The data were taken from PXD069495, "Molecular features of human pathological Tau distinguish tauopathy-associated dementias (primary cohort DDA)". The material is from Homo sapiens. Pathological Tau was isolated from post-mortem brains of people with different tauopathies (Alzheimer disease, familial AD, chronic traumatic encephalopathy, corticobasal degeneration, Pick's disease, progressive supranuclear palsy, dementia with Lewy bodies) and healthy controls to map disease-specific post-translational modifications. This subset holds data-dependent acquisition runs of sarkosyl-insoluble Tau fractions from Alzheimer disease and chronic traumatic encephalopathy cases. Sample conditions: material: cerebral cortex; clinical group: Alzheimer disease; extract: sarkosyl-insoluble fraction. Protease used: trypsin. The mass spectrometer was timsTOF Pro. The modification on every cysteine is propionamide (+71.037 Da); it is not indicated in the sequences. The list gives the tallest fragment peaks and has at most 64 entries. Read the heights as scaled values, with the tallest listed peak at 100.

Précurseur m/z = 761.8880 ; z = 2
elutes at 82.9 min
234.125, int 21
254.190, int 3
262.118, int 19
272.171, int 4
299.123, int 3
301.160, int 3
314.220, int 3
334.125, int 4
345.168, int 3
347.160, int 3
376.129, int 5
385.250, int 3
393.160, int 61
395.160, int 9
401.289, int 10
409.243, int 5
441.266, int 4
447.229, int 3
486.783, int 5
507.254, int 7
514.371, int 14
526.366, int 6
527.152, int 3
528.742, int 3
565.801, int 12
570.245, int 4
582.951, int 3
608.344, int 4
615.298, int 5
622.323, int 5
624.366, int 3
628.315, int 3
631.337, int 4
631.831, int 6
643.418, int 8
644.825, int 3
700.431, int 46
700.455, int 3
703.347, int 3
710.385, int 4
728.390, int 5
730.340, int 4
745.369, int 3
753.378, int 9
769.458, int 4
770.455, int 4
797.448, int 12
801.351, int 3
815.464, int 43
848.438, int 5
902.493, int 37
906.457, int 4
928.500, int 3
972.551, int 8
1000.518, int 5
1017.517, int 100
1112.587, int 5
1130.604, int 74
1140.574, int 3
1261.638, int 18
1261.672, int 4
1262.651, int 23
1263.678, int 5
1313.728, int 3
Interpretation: NFMLDSN(deam)GELLIR (confidence 0.99)
Calculated mass: 1521.7497 Da
Error: +7.7 ppm
Bond coverage: 9 of 12
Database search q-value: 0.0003
From protein: Contactin-1 (CNTN1, Q12860)
Measured neutral mass: 1521.761 Da
Order not shown by the fragments: N1-F2, L11-R13
Annotation: 234.13 [a2+] | 262.12 [b2+] | 376.13 [b3-NH3+] | 393.16 [b3+] | 401.29 [y3+] | 514.37 [y4+] | 565.80 [y10++] | 622.32 [y11-H2O++] | 631.34 [y11++] | 643.42 [y5+] | 700.43 [y6+] | 753.38 [p-NH3++] | 797.45 [y7-H2O+] | 815.46 [y7+] | 902.49 [y8+] | 1017.52 [y9+] | 1112.59 [y10-H2O+] | 1130.60 [y10+] | 1261.64 [y11+] | 1262.65 [y11+ isotope]